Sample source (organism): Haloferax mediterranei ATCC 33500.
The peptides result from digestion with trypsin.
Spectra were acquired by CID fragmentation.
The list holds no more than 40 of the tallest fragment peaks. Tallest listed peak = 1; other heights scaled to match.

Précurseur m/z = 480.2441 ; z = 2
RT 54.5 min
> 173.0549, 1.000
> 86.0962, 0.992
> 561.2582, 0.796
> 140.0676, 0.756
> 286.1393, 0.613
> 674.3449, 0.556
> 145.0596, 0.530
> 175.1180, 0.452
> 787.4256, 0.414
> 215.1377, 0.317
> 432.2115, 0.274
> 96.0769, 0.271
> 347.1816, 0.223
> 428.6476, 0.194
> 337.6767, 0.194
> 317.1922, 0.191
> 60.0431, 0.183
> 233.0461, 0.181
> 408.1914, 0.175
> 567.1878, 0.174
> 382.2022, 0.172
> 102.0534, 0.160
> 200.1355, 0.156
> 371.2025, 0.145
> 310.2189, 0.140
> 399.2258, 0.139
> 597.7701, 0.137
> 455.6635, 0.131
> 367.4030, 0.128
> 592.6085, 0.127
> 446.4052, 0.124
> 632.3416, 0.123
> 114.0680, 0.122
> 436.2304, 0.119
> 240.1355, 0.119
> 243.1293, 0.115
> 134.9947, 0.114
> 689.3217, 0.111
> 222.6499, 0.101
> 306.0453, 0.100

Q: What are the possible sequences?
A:
* [Carbamyl]-ELLEDAAR | 0.90

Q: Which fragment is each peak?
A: imm. L/I = 86.0962, imm. E = 102.0534, a1+ = 145.0596, b1+ = 173.0549, y1+ = 175.1180, b2+ = 286.1393, y3+ = 317.1922, y6++ = 337.6767, b3+ = 399.2258, y5+ = 561.2582, y6+ = 674.3449, y7+ = 787.4256

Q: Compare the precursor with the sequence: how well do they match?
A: From the calculated m/z, 480.2433, an error of +1.7 ppm follows.

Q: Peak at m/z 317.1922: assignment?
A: The ion y3+ accounts for m/z 317.1922: the last 3 residues (AAR), charge 1+.